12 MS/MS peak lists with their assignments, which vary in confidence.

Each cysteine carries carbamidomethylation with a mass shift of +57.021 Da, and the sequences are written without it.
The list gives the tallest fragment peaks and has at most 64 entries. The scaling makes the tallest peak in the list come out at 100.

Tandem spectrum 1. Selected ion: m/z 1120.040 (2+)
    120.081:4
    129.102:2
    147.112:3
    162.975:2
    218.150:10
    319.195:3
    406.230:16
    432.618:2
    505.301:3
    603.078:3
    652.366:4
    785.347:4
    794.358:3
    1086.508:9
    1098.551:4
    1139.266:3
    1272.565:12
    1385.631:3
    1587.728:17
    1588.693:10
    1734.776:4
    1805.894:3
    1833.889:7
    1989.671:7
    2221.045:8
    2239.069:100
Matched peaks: p = 2239.069 | b(14) = 1587.728 | y(4) = 406.230 | b(11) = 1272.565 | y(2) = 218.150 | b(9) = 1086.508 | imm(F) = 120.081 | b(15) = 1734.776 | y(6) = 652.366 | b(14)-18(2+) = 785.347 | b(12) = 1385.631 | b(14)(2+) = 794.358 | y(1) = 147.112 | y(5) = 505.301 | y(3) = 319.195 | y(1)-18 = 129.102
Proposed peptide: TLDQLERDDGELSDFVSTAK
Estimated confidence: 90%
Share of listed intensity explained: 80%

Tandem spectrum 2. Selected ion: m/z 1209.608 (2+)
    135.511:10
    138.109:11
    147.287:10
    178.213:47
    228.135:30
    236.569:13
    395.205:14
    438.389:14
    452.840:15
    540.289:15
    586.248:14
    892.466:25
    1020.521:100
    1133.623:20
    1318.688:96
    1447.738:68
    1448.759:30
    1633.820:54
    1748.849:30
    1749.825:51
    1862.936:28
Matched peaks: y(12) = 1020.521 | y(16) = 1318.688 | y(17) = 1447.738 | y(18) = 1633.820 | y(19) = 1748.849 | b(2) = 228.135 | y(10) = 892.466 | y(13) = 1133.623 | y(3) = 395.205
Proposed peptide: VQESIIDWEGGALGAGGAGLAAYGR
Estimated confidence: 45%
Also possible: VQESILDWEGGALGAGGAGLAAYGR [45%]
The I/L forms fit the peaks equally well.

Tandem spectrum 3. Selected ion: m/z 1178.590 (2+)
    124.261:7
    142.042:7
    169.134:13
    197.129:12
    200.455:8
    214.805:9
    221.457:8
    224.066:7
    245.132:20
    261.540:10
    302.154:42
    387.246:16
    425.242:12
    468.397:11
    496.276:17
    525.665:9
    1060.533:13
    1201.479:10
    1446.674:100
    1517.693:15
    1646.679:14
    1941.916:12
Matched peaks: y(13) = 1446.674 | b(3) = 302.154 | b(2) = 245.132 | int. PVVEA = 496.276 | y(14) = 1517.693 | int. PV-28 = 169.134 | y(10) = 1060.533 | int. PV = 197.129 | y(18) = 1941.916
Proposed peptide: LMGIPVVEAPCEAEAQCAALVK
Estimated confidence: 90%
Share of listed intensity explained: 65%

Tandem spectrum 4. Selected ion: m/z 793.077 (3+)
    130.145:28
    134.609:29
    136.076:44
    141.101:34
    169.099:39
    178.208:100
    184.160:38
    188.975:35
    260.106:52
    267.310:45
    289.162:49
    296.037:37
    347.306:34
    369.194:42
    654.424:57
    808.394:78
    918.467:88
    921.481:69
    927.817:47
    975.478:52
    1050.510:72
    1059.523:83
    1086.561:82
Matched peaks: b(8) = 918.467 | b(10) = 1086.561 | y(6) = 808.394 | y(7) = 921.481 | y(2) = 289.162 | imm(Y) = 136.076
Proposed peptide: TRPELYSAPALQELYLQDNR
Estimated confidence: 90%
Share of listed intensity explained: 33%

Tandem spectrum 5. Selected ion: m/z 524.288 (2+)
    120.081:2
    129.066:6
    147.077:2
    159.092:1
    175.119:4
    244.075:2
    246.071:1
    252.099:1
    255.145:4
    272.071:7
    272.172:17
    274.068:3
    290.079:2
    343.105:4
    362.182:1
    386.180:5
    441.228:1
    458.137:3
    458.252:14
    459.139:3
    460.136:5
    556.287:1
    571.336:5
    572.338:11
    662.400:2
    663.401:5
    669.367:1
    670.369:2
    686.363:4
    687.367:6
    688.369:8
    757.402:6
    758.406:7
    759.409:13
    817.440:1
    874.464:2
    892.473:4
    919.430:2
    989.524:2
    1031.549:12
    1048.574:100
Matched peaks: y(7)-18 = 759.409 | b(4) = 386.180 | y(1) = 175.119 | imm(F) = 120.081 | y(6) = 662.400 | b(6) = 556.287 | y(3)-17 = 362.182 | b(7) = 669.367
Proposed peptide: RGGDLGLFGR
Estimated confidence: 90%
Share of listed intensity explained: 10%

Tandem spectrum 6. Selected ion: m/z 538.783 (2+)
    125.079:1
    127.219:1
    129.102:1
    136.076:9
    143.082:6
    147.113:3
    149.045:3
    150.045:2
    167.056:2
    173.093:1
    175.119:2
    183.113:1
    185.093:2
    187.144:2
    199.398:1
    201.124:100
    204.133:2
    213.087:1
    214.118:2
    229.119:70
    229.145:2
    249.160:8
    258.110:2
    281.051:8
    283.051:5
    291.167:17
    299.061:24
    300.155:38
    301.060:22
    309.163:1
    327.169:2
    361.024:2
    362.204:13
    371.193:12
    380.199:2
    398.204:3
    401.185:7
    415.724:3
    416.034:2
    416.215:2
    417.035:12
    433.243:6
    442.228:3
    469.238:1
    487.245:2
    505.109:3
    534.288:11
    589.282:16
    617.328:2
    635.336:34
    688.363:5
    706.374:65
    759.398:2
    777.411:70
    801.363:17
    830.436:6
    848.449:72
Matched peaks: a(2) = 201.124 | y(10) = 848.449 | y(9) = 777.411 | b(2) = 229.119 | y(8) = 706.374 | b(3) = 300.155 | y(7) = 635.336 | y(3) = 291.167 | y(4) = 362.204 | b(4) = 371.193 | y(6) = 534.288 | int. AA = 143.082 | y(5) = 433.243 | y(10)-18 = 830.436 | y(8)-18 = 688.363 | y(10)-18(2+) = 415.724 | y(1) = 147.113 | b(5) = 442.228 | y(5)-17 = 416.215 | y(2) = 204.133 | y(9)-18 = 759.398 | int. AAA = 214.118 | y(7)-18 = 617.328 | int. AT = 173.093 | y(7)-18(2+) = 309.163 | y(1)-18 = 129.102
Proposed peptide: DLAAATTAASGK
Estimated confidence: 99%
Share of listed intensity explained: 77%

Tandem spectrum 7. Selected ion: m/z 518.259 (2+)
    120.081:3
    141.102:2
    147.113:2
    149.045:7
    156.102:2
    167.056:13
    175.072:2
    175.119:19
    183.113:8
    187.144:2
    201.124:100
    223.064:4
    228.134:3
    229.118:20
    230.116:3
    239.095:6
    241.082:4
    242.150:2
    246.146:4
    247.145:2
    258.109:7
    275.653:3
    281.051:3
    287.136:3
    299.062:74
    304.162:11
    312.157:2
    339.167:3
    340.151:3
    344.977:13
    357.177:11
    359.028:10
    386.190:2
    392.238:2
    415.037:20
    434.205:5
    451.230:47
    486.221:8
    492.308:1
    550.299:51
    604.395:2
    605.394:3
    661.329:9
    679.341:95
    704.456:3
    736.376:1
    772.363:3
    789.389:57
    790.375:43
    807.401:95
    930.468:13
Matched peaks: a(2) = 201.124 | y(5) = 679.341 | y(6) = 807.401 | y(6)-18 = 789.389 | y(4) = 550.299 | y(3) = 451.230 | y(6)-17 = 790.375 | b(2) = 229.118 | y(1) = 175.119 | b(3) = 357.177 | y(2) = 304.162 | y(5)-18 = 661.329 | b(4) = 486.221 | int. QE = 258.109 | y(3)-17 = 434.205 | imm(F) = 120.081 | y(2)-17 = 287.136 | b(3)-17 = 340.151 | b(3)-18 = 339.167 | y(4)(2+) = 275.653 | int. QE-28 = 230.116 | int. LQ = 242.150 | int. VF = 247.145
Proposed peptide: DLQEVFER
Estimated confidence: 99%
Share of listed intensity explained: 74%

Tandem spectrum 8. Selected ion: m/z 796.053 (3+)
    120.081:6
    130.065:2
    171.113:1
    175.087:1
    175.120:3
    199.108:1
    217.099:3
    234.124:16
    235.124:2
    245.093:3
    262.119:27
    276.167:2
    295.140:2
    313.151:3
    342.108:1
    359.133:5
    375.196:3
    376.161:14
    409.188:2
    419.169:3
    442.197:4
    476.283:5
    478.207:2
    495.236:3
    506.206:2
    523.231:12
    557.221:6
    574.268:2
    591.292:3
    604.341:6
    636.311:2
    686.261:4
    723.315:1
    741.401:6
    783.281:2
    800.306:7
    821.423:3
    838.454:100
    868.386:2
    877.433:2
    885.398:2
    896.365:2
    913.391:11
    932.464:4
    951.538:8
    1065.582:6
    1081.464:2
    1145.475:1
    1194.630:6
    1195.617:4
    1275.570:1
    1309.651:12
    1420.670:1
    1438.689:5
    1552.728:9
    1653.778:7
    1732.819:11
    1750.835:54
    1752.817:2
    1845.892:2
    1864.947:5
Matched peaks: y(7) = 838.454 | y(15) = 1750.835 | b(2) = 262.119 | a(2) = 234.124 | b(3) = 376.161 | b(4) = 523.231 | y(11) = 1309.651 | y(15)-18 = 1732.819 | y(13) = 1552.728 | y(8) = 951.538 | y(14) = 1653.778 | y(10) = 1194.630 | imm(F) = 120.081 | y(9) = 1065.582 | y(5) = 604.341 | int. PTNED = 557.221 | y(6) = 741.401 | y(4) = 476.283 | y(12) = 1438.689 | b(3)-17 = 359.133 | int. PTNEDE = 686.261 | y(16)(2+) = 932.464 | int. PTNE = 442.197 | b(2)-17 = 245.093 | y(7)-17 = 821.423 | a(4) = 495.236 | int. PTN = 313.151 | y(1) = 175.120 | b(5) = 636.311 | y(2) = 276.167 | int. FNF = 409.188 | int. PTN-18 = 295.140 | b(4)-17 = 506.206 | int. PT-28 = 171.113 | int. PT = 199.108 | y(12)-18 = 1420.670
Proposed peptide: NFNFLPTNEDENIPHQTVTR
Estimated confidence: 99%
Share of listed intensity explained: 83%

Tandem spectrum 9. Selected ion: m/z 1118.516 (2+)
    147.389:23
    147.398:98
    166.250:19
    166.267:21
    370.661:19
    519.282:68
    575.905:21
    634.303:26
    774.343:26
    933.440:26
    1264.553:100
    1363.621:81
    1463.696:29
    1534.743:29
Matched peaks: y(12) = 1264.553 | y(13) = 1363.621 | y(5) = 519.282 | b(8) = 774.343 | y(6) = 634.303 | y(9) = 933.440
Proposed peptide: GWDSGTVAVVSEDADIDSAVDK
Estimated confidence: 90%
Share of listed intensity explained: 56%

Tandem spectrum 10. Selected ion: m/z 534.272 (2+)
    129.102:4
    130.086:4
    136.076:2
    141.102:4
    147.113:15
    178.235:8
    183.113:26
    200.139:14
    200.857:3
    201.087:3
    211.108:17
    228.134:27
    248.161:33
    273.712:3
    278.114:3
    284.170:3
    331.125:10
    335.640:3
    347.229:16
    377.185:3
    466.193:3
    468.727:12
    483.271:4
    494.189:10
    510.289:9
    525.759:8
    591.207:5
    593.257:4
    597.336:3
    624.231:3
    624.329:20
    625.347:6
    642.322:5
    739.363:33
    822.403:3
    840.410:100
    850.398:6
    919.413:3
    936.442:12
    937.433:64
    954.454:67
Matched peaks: y(7) = 840.410 | y(8) = 954.454 | y(8)-17 = 937.433 | y(6) = 739.363 | y(2) = 248.161 | b(2) = 228.134 | b(2)-17 = 211.108 | y(3) = 347.229 | y(1) = 147.113 | a(2) = 200.139 | y(8)-18 = 936.442 | y(8)-18(2+) = 468.727 | int. TDNY = 494.189 | int. NTD = 331.125 | y(4) = 510.289 | p-17(2+) = 525.759 | y(1)-18 = 129.102 | y(1)-17 = 130.086 | int. NYV = 377.185 | int. NY = 278.114 | y(7)-18 = 822.403 | imm(Y) = 136.076
Proposed peptide: LNTDNYVTK
Estimated confidence: 99%
Share of listed intensity explained: 80%

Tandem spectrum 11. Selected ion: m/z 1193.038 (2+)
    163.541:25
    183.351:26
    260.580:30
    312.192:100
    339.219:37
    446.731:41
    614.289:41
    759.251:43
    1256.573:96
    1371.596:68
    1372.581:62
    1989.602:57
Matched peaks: b(3) = 312.192 | y(11) = 1256.573 | y(12) = 1371.596
Proposed peptide: TPIIENCSVDGSQEELGYMSR
Estimated confidence: 60%
Also possible: something unlisted [40%]

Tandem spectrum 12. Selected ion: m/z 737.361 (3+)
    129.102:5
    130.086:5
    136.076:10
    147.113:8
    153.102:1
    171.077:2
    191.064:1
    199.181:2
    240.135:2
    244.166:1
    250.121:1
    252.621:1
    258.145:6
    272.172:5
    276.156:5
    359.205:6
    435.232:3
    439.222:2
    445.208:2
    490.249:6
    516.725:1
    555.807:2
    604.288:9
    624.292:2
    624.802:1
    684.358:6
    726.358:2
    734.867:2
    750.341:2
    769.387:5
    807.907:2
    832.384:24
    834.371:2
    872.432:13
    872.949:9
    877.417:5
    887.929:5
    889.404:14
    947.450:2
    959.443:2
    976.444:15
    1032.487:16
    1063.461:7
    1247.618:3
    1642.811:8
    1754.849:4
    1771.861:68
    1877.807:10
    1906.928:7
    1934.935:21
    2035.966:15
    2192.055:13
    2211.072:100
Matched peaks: b(15) = 1771.861 | b(16) = 1934.935 | b(17)(2+) = 1032.487 | y(17)-18 = 2035.966 | imm(Y) = 136.076 | b(14) = 1642.811 | y(1) = 147.113 | a(16) = 1906.928 | b(8)-18(2+) = 490.249 | b(11)(2+) = 684.358 | y(2)-18 = 258.145 | y(1)-18 = 129.102 | b(15)-18(2+) = 877.417 | y(2) = 276.156 | y(1)-17 = 130.086 | b(13)-18(2+) = 769.387 | b(15)-17 = 1754.849 | b(7)(2+) = 435.232 | y(3) = 439.222 | b(9)(2+) = 555.807 | b(12)(2+) = 734.867 | b(12)-17(2+) = 726.358 | b(16)-17(2+) = 959.443
Proposed peptide: RAEQIRDQIQETSSEYEK
Estimated confidence: 90%
Share of listed intensity explained: 45%

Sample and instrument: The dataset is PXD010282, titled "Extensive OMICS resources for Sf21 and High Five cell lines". The study's record names Spodoptera frugiperda and Trichoplusia ni. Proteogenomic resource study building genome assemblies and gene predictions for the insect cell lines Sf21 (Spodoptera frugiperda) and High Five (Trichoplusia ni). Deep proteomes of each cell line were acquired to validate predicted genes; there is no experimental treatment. The enzyme used for digestion was trypsin. Note that fragments of known charge are reported as if singly charged.